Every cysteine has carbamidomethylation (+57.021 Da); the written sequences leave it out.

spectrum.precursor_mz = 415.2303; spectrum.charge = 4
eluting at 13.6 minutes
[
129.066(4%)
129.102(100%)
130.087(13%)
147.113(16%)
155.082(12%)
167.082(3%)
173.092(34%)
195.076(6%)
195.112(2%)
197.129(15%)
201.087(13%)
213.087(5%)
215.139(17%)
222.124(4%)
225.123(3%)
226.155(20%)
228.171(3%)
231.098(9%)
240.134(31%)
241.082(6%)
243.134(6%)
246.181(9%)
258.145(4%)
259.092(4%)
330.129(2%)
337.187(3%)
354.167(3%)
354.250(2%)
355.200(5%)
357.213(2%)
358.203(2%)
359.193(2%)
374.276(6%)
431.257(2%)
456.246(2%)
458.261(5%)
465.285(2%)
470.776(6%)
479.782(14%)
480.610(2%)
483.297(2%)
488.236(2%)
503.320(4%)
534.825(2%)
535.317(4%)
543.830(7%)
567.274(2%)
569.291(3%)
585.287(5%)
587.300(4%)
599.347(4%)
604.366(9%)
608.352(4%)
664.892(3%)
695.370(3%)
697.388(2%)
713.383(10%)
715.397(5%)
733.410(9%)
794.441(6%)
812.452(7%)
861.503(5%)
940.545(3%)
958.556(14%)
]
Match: AEELEKPKETEKVK
Match probability: 0.99
PTMs: none
Formula: C72H124N18O26
Calculated mass: 1656.8934 Da
Error: -0.8 ppm
Neutral mass: 1656.892 Da
Stretches of unproven order: A1-E2
Annotated peaks:
- 129.102: y1-H2O
- 130.087: y1-NH3
- 147.113: y1
- 173.092: a2
- 201.087: b2
- 228.171: y2-H2O
- 246.181: y2
- 330.129: b3
- 337.187: internal EKP-H2O
- 354.250: internal KPK
- 355.200: internal EKP
- 357.213: internal EKV
- 358.203: y6-H2O^2
- 359.193: internal KET
- 374.276: y3
- 431.257: y7^2
- 456.246: internal PKET
- 458.261: internal TEKV
- 470.776: y8-H2O^2
- 479.782: y8^2
- 488.236: internal KETE
- 503.320: y4
- 534.825: y9-H2O^2
- 535.317: y9-NH3^2
- 543.830: y9^2
- 569.291: b10-H2O^2
- 585.287: internal PKETE
- 599.347: y10-H2O^2
- 604.366: y5
- 608.352: y10^2
- 664.892: y11^2
- 713.383: internal PKETEK
- 715.397: y6-H2O
- 733.410: y6
- 861.503: y7
- 940.545: y8-H2O
- 958.556: y8

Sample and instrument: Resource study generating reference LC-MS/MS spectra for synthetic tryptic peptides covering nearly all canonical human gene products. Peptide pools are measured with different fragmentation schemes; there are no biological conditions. Sample details: run type: standard. The spectra were recorded with HCD fragmentation. The sample consists of synthetic peptides.